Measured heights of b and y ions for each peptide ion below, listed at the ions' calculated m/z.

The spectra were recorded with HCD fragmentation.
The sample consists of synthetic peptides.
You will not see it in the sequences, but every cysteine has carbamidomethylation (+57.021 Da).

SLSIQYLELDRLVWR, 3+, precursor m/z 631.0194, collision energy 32
```
(175.119 0.04) y1
(201.123 0.18) b2
(288.155 0.06) b3
(361.198 0.01) y2
(365.230 0.04) y5(2+)
(401.239 0.01) b4
(422.743 0.01) y6(2+)
(460.267 0.01) y3
(479.285 0.03) y7(2+)
(543.806 0.04) y8(2+)
(573.351 0.01) y4
(600.348 0.08) y9(2+)
(681.880 0.26) y10(2+)
(729.452 0.04) y5
(745.909 0.40) y11(2+)
(802.451 0.18) y12(2+)
(845.967 1.00) y13(2+)
(902.509 0.01) y14(2+)
(957.563 0.01) y7
```

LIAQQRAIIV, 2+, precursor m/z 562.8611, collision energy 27
```
(118.086 0.10) y1
(227.175 0.68) b2
(231.170 0.68) y2
(298.213 0.12) b3
(344.254 0.01) y3
(355.719 0.07) b6(2+)
(391.238 0.72) b7(2+)
(414.259 0.02) y7(2+)
(415.292 0.01) y4
(426.271 0.03) b4
(447.780 0.62) b8(2+)
(449.777 0.04) y8(2+)
(504.322 0.16) b9(2+)
(506.319 0.02) y9(2+)
(571.393 0.07) y5
(699.451 0.14) y6
(710.431 0.06) b6
(781.468 0.42) b7
(827.510 0.17) y7
(894.552 0.90) b8
(898.547 1.00) y8
(1007.636 0.10) b9
(1011.631 0.04) y9
```

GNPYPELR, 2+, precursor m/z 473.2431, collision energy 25
```
(172.072 0.15) b2
(175.119 0.01) y1
(257.653 0.03) y4(2+)
(269.124 0.04) b3
(288.203 0.05) y2
(339.184 0.01) y5(2+)
(387.711 1.00) y6(2+)
(417.246 0.01) y3
(432.188 0.02) b4
(444.732 0.01) y7(2+)
(514.298 0.63) y4
(677.362 0.09) y5
(774.414 0.38) y6
```

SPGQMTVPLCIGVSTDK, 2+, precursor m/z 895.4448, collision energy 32
```
(147.113 0.05) y1
(185.092 0.11) b2
(242.114 0.06) b3
(262.140 0.05) y2
(363.187 0.05) y3
(370.172 0.28) b4
(450.219 0.20) y4
(501.213 0.10) b5
(545.284 0.02) y10(2+)
(549.288 0.05) y5
(602.260 0.07) b6
(606.309 0.29) y6
(645.342 0.04) y12(2+)
(701.329 0.10) b7
(719.393 0.10) y7
(798.381 0.01) b8
(851.929 0.02) y16(2+)
(879.424 0.13) y8
(911.466 0.01) b9
(992.508 0.04) y9
(1089.561 1.00) y10
(1184.580 0.01) b11
(1188.629 0.15) y11
(1241.602 0.01) b12
(1289.677 0.18) y12
(1340.670 0.01) b13
(1420.717 0.14) y13
(1548.776 0.01) y14
(1605.797 0.04) y15
```

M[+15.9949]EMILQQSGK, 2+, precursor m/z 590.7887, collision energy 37
```
(147.113 0.22) y1
(204.134 0.28) y2
(277.085 0.60) b2
(291.166 0.61) y3
(408.126 0.86) b3
(419.225 0.47) y4
(521.210 0.09) b4
(547.283 0.42) y5
(660.367 1.00) y6
(762.352 0.07) b6
(773.452 0.53) y7
(904.492 0.22) y8
(1033.535 0.02) y9
```

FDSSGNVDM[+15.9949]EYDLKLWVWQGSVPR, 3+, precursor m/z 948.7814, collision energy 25
```
(263.103 0.54) b2
(272.172 0.30) y2
(350.135 0.21) b3
(415.219 0.08) y7(2+)
(515.294 0.39) y5
(608.231 0.11) b6
(643.352 0.38) y6
(678.383 0.27) y11(2+)
(707.299 0.12) b7
(829.432 0.87) y7
(873.970 0.21) y14(2+)
(928.500 0.67) y8
(938.491 0.14) y15(2+)
(1008.456 0.34) b17(2+)
(1012.009 0.18) y16(2+)
(1069.522 1.00) y17(2+)
(1114.579 0.48) y9
(1119.057 0.35) y18(2+)
(1165.525 0.75) b19(2+)
(1176.078 0.19) y19(2+)
(1204.589 0.48) y20(2+)
(1227.663 0.23) y10
(1248.105 0.29) y21(2+)
(1291.621 0.52) y22(2+)
(1349.134 0.18) y23(2+)
```

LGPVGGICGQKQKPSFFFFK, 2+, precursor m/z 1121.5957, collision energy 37
```
(147.113 0.38) y1
(268.166 0.33) b3
(294.181 0.54) y2
(424.255 0.20) b5
(441.250 0.49) y3
(481.277 0.29) b6
(588.318 0.33) y4
(598.316 0.24) b12(2+)
(754.392 0.22) b8
(754.406 0.22) b15(2+)
(822.419 0.11) y6
(901.475 0.17) b17(2+)
(919.471 1.00) y7
(939.472 0.22) b10
(1047.566 0.29) y8
(1048.543 0.20) b19(2+)
(1195.625 0.12) b12
(1303.720 0.10) y10
(1648.830 0.18) y13
(1761.915 0.12) y14
```

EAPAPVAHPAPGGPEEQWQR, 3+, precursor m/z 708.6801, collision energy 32
```
(175.119 0.09) y1
(201.087 0.13) b2
(298.140 0.04) b3
(303.178 0.05) y2
(369.177 0.02) b4
(438.204 0.03) y6(2+)
(486.730 0.16) y7(2+)
(489.257 0.11) y3
(515.241 0.05) y8(2+)
(543.752 0.01) y9(2+)
(592.278 0.75) y10(2+)
(617.315 0.13) y4
(627.797 0.05) y11(2+)
(676.323 0.13) y12(2+)
(744.853 0.08) y13(2+)
(746.358 0.15) y5
(773.394 0.01) b8
(780.371 0.07) y14(2+)
(829.905 0.03) y15(2+)
(875.401 0.07) y6
(878.432 1.00) y16(2+)
(913.950 0.20) y17(2+)
(941.484 0.01) b10
(962.477 0.28) y18(2+)
(972.453 0.10) y7
(1029.475 0.06) y8
(1086.496 0.10) y9
(1183.549 0.41) y10
(1254.586 0.05) y11
(1351.639 0.50) y12
(1488.698 0.02) y13
(1559.735 0.01) y14
```

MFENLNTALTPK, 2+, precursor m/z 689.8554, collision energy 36
```
(147.113 0.16) y1
(244.166 1.00) y2
(279.116 0.46) b2
(345.213 0.50) y3
(408.159 0.15) b3
(458.297 0.08) y4
(522.202 0.05) b4
(529.334 0.13) y5
(630.382 0.16) y6
(635.286 0.05) b5
(744.425 0.31) y7
(857.509 0.14) y8
(971.552 0.23) y9
(1100.595 0.26) y10
(1247.663 0.05) y11
```